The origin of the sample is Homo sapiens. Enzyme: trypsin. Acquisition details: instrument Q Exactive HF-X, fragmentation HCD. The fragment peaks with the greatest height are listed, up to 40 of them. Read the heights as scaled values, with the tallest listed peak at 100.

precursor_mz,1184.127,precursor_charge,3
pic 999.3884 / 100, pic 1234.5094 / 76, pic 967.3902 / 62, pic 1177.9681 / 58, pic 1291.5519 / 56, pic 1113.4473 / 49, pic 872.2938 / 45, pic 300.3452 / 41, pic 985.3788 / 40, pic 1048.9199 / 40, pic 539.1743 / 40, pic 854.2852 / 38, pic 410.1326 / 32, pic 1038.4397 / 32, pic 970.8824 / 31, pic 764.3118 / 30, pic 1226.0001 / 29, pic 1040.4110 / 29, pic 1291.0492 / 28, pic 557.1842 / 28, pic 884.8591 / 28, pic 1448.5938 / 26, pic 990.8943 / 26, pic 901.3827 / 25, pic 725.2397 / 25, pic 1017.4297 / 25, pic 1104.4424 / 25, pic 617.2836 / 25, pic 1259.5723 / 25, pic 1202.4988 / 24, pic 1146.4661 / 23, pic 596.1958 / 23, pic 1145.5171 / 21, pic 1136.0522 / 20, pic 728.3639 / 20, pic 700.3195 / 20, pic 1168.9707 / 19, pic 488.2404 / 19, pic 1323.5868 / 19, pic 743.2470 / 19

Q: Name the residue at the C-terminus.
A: Arginine, written R.

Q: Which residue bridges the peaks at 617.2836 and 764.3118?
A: Peak-to-peak difference 147.0282; matches methionine (M) with oxidation, residue mass 147.0354.

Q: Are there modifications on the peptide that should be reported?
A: Yes; phosphorylation on S4, oxidation on M25, carbamidomethylation on C28 and a heavy SILAC label on R29.

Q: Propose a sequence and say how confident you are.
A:
1) EDNS(ph)EGEEILEEVGGDLEEEDDHHM(ox)EFC(cam)R(+6) (high, 99%)

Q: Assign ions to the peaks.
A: 488.2404 y3 | 557.1842 b5-H3PO4 | 617.2836 y4 | 700.3195 y5-CH4SO | 743.2470 b7-H3PO4 | 764.3118 y5 | 872.2938 b8-H3PO4 | 884.8591 y13^2 | 901.3827 y6 | 967.3902 y16-CH4SO^2 | 970.8824 y15^2 | 985.3788 b9-H3PO4 | 990.8943 y16-NH3^2 | 999.3884 y16^2 | 1038.4397 y7 | 1040.4110 y17-NH3^2 | 1048.9199 y17^2 | 1104.4424 y18-H2O^2 | 1113.4473 y18^2 | 1168.9707 y19-H2O^2 | 1177.9681 y19^2 | 1226.0001 y20-NH3^2 | 1234.5094 y20^2 | 1291.0492 y21^2 | 1291.5519 y21^2+i | 1448.5938 y24^2

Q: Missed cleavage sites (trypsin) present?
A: Zero.

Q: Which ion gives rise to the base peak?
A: m/z 999.3884 corresponds to y16^2, i.e. the last 16 residues (GGDLEEEDDHHMEFCR), charge 2+.